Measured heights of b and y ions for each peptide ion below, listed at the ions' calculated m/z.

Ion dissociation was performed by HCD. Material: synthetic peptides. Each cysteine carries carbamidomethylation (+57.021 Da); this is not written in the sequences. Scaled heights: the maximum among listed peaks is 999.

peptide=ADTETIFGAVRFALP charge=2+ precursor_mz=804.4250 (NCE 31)
116.071, 799 (y1)
187.071, 90 (b2)
229.155, 260 (y2)
288.119, 220 (b3)
417.162, 80 (b4)
518.209, 140 (b5)
581.299, 50 (b11^2+)
603.361, 130 (y5)
631.293, 80 (b6)
702.430, 120 (y6)
773.467, 100 (y7)
830.488, 619 (y8)
977.557, 999 (y9)
1090.641, 250 (y10)
1161.590, 40 (b11)
1191.688, 230 (y11)
1379.695, 330 (b13)
1492.779, 270 (b14)

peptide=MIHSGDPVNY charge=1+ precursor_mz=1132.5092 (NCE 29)
296.124, 70 (y2)
382.191, 420 (b3)
469.223, 170 (b4)
492.245, 170 (y4)
526.244, 50 (b5)
607.272, 20 (y5)
641.271, 999 (b6)
738.324, 60 (b7)
751.326, 40 (y7)
837.392, 200 (b8)
888.385, 320 (y8)
951.435, 170 (b9)
1001.469, 20 (y9)

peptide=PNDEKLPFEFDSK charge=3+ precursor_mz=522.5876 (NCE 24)
147.113, 51 (y1)
212.103, 139 (b2)
234.145, 961 (y2)
292.637, 25 (b5^2+)
327.130, 89 (b3)
349.179, 202 (b6^2+)
397.706, 51 (b7^2+)
435.206, 619 (y7^2+)
456.173, 89 (b4)
471.240, 51 (b8^2+)
491.748, 76 (y8^2+)
496.240, 76 (y4)
535.761, 101 (b9^2+)
555.795, 38 (y9^2+)
584.267, 190 (b5)
609.295, 25 (b10^2+)
620.316, 76 (y10^2+)
625.283, 139 (y5)
666.809, 999 (b11^2+)
677.830, 303 (y11^2+)
697.352, 278 (b6)
710.325, 25 (b12^2+)
734.851, 506 (y12^2+)
772.351, 126 (y6)
869.404, 506 (y7)
941.473, 25 (b8)
982.488, 51 (y8)

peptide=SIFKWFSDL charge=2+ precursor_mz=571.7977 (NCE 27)
132.102, 210 (y1)
201.123, 350 (b2)
247.129, 180 (y2)
334.161, 80 (y3)
348.192, 30 (b3)
476.287, 30 (b4)
481.229, 20 (y4)
662.366, 70 (b5)
667.309, 110 (y5)
795.404, 150 (y6)
809.434, 80 (b6)
896.466, 90 (b7)
942.472, 999 (y7)
1011.493, 190 (b8)

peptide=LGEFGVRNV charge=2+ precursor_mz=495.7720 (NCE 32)
118.086, 90 (y1)
171.113, 420 (b2)
300.155, 270 (b3)
346.198, 30 (y6^2+)
388.230, 190 (y3)
544.320, 849 (y5)
691.389, 869 (y6)
820.431, 360 (y7)
873.458, 40 (b8)
877.453, 999 (y8)

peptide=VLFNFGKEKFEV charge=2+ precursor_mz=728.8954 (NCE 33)
118.086, 80 (y1)
213.160, 999 (b2)
247.129, 80 (y2)
360.228, 120 (b3)
394.197, 100 (y3)
474.271, 110 (b4)
492.263, 120 (y8^2+)
522.292, 210 (y4)
549.285, 220 (y9^2+)
622.819, 270 (y10^2+)
651.335, 130 (y5)
670.356, 140 (b11^2+)
679.361, 180 (y11^2+)
836.451, 490 (y7)
935.499, 100 (b8)
983.520, 350 (y8)
1063.594, 80 (b9)
1097.563, 360 (y9)
1210.662, 100 (b10)
1244.631, 509 (y10)

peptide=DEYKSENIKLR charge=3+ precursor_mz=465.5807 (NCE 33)
175.119, 310 (y1)
208.653, 40 (y3^2+)
245.077, 539 (b2)
265.195, 110 (y4^2+)
288.203, 509 (y2)
322.216, 150 (y5^2+)
386.737, 60 (y6^2+)
408.140, 40 (b3)
416.298, 999 (y3)
430.253, 729 (y7^2+)
433.680, 10 (b7^2+)
490.222, 30 (b8^2+)
494.301, 959 (y8^2+)
529.382, 240 (y4)
536.235, 20 (b4)
575.833, 719 (y9^2+)
640.354, 40 (y10^2+)
643.425, 280 (y5)
752.310, 60 (b6)
772.468, 170 (y6)
859.500, 869 (y7)
866.353, 110 (b7)
979.437, 10 (b8)
987.595, 40 (y8)

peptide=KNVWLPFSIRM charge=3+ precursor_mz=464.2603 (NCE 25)
150.058, 20 (y1)
210.125, 20 (y3^2+)
243.145, 10 (b2)
253.641, 10 (y4^2+)
264.650, 40 (b4^2+)
306.159, 10 (y2)
321.192, 20 (b5^2+)
342.214, 30 (b3)
369.719, 60 (b6^2+)
375.702, 999 (y6^2+)
419.243, 40 (y3)
432.244, 40 (y7^2+)
506.276, 340 (y4)
528.293, 290 (b4)
641.377, 539 (b5)
653.344, 220 (y5)
750.397, 440 (y6)

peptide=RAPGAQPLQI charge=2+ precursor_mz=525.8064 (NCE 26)
132.102, 40 (y1)
228.146, 60 (b2)
260.160, 200 (y2)
291.161, 100 (b6^2+)
339.688, 360 (b7^2+)
396.230, 140 (b8^2+)
453.257, 120 (b5)
460.259, 200 (b9^2+)
470.297, 220 (y4)
581.315, 999 (b6)
598.356, 10 (y5)
791.452, 460 (b8)
823.467, 40 (y8)
919.511, 90 (b9)

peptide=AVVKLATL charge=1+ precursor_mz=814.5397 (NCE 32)
171.113, 380 (b2)
270.181, 430 (b3)
398.276, 280 (b4)
511.360, 999 (b5)
545.366, 370 (y5)
582.397, 669 (b6)
644.434, 180 (y6)
683.445, 220 (b7)

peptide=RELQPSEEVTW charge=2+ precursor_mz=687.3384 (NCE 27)
205.097, 470 (y1)
286.151, 10 (b2)
306.145, 849 (y2)
356.193, 10 (b6^2+)
399.235, 40 (b3)
405.213, 10 (y3)
420.714, 20 (b7^2+)
485.235, 180 (b8^2+)
527.294, 649 (b4)
534.770, 100 (b9^2+)
585.293, 330 (b10^2+)
624.346, 10 (b5)
711.378, 70 (b6)
840.421, 190 (b7)
847.383, 150 (y7)
969.464, 699 (b8)
975.442, 10 (y8)
1068.532, 999 (b9)
1169.580, 509 (b10)